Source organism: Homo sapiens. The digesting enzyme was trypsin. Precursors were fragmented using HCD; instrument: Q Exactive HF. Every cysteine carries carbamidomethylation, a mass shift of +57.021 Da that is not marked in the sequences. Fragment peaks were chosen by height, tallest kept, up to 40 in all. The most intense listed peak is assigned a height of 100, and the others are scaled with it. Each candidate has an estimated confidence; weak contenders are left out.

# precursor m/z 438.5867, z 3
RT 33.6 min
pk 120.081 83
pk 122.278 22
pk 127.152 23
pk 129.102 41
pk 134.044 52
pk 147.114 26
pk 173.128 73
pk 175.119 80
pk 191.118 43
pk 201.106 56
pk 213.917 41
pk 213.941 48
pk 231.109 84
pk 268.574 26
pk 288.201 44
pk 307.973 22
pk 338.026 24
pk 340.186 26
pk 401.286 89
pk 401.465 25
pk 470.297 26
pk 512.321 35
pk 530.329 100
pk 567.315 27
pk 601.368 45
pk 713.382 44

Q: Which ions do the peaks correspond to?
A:
y1 +R: 175.119
y2 +L: 288.201
y3 +L: 401.286
y4 +E: 530.329
y5 +A: 601.368
b4: 470.297
b6 +NE: 713.382
y4-H2O: 512.321
b5-NH3: 567.315

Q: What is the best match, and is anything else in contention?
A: KLEVNEAELLR
Certainty: 99%
Lower-ranked matches: none

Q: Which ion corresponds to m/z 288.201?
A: The annotation at m/z 288.201 is y2, which stands for the last 2 residues (LR), charge 1+.